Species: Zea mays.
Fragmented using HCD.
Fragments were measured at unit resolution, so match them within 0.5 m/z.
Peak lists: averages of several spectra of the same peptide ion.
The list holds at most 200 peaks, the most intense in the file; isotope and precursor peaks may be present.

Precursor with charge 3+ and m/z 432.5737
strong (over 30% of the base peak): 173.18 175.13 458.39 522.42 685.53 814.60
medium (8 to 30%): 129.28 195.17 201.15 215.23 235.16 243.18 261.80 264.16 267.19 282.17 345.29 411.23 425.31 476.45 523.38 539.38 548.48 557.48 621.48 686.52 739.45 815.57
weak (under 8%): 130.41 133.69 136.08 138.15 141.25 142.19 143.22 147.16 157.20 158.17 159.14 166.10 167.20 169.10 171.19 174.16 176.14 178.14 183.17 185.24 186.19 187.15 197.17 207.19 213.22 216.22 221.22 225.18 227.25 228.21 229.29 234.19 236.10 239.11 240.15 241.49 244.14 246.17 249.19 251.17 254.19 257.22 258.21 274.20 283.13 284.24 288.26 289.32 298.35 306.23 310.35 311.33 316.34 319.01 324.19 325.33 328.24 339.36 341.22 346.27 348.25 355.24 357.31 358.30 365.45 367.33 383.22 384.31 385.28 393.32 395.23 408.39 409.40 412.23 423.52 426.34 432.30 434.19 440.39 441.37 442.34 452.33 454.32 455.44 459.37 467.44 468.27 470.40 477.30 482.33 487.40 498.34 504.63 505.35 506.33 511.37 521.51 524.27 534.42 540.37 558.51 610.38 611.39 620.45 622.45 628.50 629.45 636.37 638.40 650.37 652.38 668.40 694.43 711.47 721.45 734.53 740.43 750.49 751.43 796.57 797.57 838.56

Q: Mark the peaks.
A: a2 = 173.18, y7 = 685.53, y8 = 814.60, y4 = 458.39, y1 = 175.13, y3 or b4 = 345.29, b10 2+ or y9 2+ = 476.45, y7 iso1 = 686.52, y8 iso1 = 815.57, y11-H2O 2+ or y5-H2O = 539.38, y11 2+ = 548.48, y5 = 557.48, b8 = 739.45, b2 = 201.15, y6 = 628.50, b3 = 288.26, y4 iso1 = 459.37, b7 = 668.40, y5 iso1 = 558.51, b9 = 838.56, b5 = 482.33, b6 = 611.39, y6 iso1 = 629.45, b8 iso1 = 740.43

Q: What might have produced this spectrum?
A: {"SLSGHEGAVLAVR": "99%"}

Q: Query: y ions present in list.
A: y1, y4, y5, y6, y7, y8 and y11.

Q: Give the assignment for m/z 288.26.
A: The ion b3 accounts for m/z 288.26: the first 3 residues (SLS), charge 1+.

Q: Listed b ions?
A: b2, b3, b5, b6, b7, b8 and b9.